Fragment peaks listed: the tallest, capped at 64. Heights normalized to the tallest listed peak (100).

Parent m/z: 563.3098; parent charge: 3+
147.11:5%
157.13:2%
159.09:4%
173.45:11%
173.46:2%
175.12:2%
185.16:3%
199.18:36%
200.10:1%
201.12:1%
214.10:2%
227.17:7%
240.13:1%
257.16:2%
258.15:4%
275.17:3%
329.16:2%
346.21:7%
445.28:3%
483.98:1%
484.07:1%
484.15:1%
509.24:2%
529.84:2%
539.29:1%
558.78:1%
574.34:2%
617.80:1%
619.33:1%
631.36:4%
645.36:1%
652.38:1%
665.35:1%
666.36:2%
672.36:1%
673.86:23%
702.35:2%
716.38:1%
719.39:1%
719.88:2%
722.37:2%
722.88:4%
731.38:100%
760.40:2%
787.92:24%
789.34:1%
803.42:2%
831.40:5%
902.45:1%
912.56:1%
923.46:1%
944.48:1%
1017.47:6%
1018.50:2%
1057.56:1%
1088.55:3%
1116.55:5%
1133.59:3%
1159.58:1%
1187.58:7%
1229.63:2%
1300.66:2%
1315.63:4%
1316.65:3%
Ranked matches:
  LIDGRPLYEWVAQK, probability 99%
Mods: none
Molecular formula: C79H122N20O21
Mass error: -1.0 ppm
Bond coverage: 13 of 13
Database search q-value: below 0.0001
From protein: Orotidine 5'-phosphate decarboxylase (pyrF, A0AA41FBL7)
Position in protein: 182-195
Organism: Enterocloster citroniae
Measured neutral mass: 1686.908 Da
Fragment ions: 147.11 (y1), 159.09 (W immonium), 199.18 (a2), 200.10 (internal AQ), 227.17 (b2), 257.16 (y2-H2O), 258.15 (y2-NH3), 275.17 (y2), 329.16 (internal DGR), 346.21 (y3), 445.28 (y4), 631.36 (y5), 645.36 (y10²⁺), 652.38 (b6), 665.35 (y11-NH3²⁺), 673.86 (y11²⁺), 722.37 (y12-H2O²⁺), 722.88 (y12-H2O²⁺+i), 731.38 (y12²⁺), 760.40 (y6), 787.92 (y13²⁺), 923.46 (y7), 1057.56 (b9), 1133.59 (y9)

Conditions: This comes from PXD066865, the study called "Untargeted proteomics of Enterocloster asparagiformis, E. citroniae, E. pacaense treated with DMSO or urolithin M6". Sample conditions: material: cell lysate; treatment: vehicle (DMSO); time: 4 h. The protease used was trypsin. The spectra were recorded on Orbitrap Fusion.